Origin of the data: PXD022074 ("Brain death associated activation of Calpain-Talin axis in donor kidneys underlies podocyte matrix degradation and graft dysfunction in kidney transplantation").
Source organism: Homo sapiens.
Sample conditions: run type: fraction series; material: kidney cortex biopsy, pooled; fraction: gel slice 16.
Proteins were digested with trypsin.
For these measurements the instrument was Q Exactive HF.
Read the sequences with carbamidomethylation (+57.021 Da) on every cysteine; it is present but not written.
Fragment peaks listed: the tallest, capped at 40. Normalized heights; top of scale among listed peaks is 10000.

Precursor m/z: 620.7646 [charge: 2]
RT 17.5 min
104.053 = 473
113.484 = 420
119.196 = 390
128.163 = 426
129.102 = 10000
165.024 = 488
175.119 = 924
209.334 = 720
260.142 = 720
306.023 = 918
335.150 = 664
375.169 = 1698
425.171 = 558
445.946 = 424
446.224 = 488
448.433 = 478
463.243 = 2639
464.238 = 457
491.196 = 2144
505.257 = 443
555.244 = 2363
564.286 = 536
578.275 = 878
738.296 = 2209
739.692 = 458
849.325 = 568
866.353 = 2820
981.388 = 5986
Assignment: MKDQCDKCR
Match probability: 0.99
Modifications: only the fixed ones
Formula: C46H81N17O17S3
Monoisotopic mass: 1239.5158 Da
Protein match: Clusterin (CLU, P10909)
Organism: Homo sapiens
Precursor neutral mass: 1239.515 Da
Order not shown by the fragments: none
Assignments:
104.053,immonium M
175.119,y1
260.142,b2
335.150,y2
375.169,b3
425.171,y6-NH3 2+
463.243,y3
491.196,y7 2+
555.244,y8 2+
578.275,y4
738.296,y5
849.325,y6-NH3
866.353,y6
981.388,y7